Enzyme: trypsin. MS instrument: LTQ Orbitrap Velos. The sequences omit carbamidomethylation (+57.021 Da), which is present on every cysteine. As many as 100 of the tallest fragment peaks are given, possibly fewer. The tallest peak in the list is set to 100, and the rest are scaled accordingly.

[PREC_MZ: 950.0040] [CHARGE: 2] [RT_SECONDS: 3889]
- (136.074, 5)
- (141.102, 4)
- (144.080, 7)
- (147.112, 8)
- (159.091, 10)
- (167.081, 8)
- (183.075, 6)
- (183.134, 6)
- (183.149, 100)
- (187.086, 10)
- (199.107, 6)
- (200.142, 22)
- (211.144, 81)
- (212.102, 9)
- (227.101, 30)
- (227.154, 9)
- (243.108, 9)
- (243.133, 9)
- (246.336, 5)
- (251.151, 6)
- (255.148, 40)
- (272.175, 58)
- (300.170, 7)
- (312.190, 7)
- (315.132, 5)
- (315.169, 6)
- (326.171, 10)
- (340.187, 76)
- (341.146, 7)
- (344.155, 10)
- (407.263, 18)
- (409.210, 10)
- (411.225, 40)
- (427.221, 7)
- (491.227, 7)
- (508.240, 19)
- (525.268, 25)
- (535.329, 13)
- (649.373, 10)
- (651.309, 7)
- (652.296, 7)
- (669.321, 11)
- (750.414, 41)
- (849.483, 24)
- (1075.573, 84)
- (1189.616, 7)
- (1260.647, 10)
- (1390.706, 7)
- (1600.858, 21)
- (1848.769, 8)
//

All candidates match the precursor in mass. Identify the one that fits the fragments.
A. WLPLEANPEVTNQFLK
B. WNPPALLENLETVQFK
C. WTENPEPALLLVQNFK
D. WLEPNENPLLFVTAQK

Pick A, WLPLEANPEVTNQFLK.

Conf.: very strong, 99%
Fragment matches:
m/z 1075.573: y9+
m/z 340.187: PLE internal
m/z 272.175: a2+
m/z 750.414: y6+
m/z 411.225: PLEA internal
m/z 525.268: PLEAN internal
m/z 849.483: y7+
m/z 407.263: y3+
m/z 535.329: y4+
m/z 669.321: PEVTNQ internal
m/z 326.171: PEV internal
m/z 159.091: imm(W)
m/z 1260.647: y11+
m/z 344.155: TNQ internal
m/z 649.373: y5+
m/z 147.112: y1+
m/z 427.221: PEVT internal
m/z 1189.616: y10+
m/z 300.170: b2+
m/z 341.146: NPE internal
m/z 491.227: TNQF internal